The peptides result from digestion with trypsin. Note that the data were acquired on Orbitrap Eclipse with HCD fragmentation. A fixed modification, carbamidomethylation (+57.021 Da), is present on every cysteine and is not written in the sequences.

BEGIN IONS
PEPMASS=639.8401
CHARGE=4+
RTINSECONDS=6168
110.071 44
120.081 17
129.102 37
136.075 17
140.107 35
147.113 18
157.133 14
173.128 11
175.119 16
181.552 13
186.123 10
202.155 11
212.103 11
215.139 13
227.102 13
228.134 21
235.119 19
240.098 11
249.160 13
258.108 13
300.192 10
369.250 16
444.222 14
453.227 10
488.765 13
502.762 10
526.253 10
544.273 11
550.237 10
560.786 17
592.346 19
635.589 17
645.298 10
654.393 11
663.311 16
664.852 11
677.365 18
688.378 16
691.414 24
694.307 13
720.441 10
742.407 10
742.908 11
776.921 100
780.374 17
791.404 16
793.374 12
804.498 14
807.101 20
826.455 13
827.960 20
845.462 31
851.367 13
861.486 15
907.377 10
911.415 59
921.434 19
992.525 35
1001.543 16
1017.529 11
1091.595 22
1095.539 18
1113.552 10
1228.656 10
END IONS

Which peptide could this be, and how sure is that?
* HPELADKNVPNLHVMK(prop)AMQSLK	90%

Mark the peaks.
y1 = 147.113 | y6 = 677.365 | y7 = 861.486 | y8 = 992.525 | y9 = 1091.595 | y10 = 1228.656 | y13++ = 776.921 | y14++ = 826.455 | y21+++ = 807.101 | b2 = 235.119 | b6 = 663.311 | b7 = 791.404 | b8++ = 453.227 | b9++ = 502.762 | b12++ = 664.852 | y1-H2O = 129.102 | b6-H2O = 645.298 | b8-H2O++ = 444.222 | parent-NH3++++ = 635.589 | internal-PELAD = 526.253 | imm. H = 110.071